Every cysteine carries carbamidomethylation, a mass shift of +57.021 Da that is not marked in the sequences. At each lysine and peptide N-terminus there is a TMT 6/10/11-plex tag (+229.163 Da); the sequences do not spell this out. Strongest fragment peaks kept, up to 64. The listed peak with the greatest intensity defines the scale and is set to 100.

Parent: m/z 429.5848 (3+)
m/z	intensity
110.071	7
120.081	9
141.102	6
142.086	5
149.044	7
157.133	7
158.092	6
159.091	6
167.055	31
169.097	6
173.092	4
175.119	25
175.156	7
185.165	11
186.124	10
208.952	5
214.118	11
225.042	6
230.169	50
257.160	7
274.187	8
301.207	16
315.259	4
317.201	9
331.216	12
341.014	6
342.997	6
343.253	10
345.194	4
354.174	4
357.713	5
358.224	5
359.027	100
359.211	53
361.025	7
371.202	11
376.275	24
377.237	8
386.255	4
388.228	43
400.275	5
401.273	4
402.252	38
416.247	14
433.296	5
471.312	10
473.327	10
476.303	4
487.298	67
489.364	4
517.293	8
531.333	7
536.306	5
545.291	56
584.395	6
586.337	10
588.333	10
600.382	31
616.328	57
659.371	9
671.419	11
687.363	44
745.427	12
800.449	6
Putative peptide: WEAALVNVR (firm, 99%)
Theoretical neutral mass: 1285.7346 Da | Bonds covered: 8 of 8 | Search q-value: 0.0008 | Measured neutral mass: 1285.733 Da | Stretches of unproven order: none
Identified fragments: y1-17 158.092, immonium W 159.091, y1 175.119, VN-28 internal 186.124, VN internal 214.118, cleaved tag 230.169, y2-17 257.160, y2 274.187, y3-17 371.202, y3 388.228, b1 416.247, y4 487.298, a2 517.293, b2 545.291, a3 588.333, y5 600.382, b3 616.328, a4 659.371, y6 671.419, b4 687.363, b5 800.449

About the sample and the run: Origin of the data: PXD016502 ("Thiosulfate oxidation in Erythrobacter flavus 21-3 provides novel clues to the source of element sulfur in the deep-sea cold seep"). Species of origin: Qipengyuania flava. Recorded for this sample: strain: 21-3; genome: CP032228; material: cells; genotype: wild type; medium: 2216E marine broth in artificial seawater. Cleaved with trypsin. Mass spectrometer: Q Exactive Plus. Fragmentation method: HCD.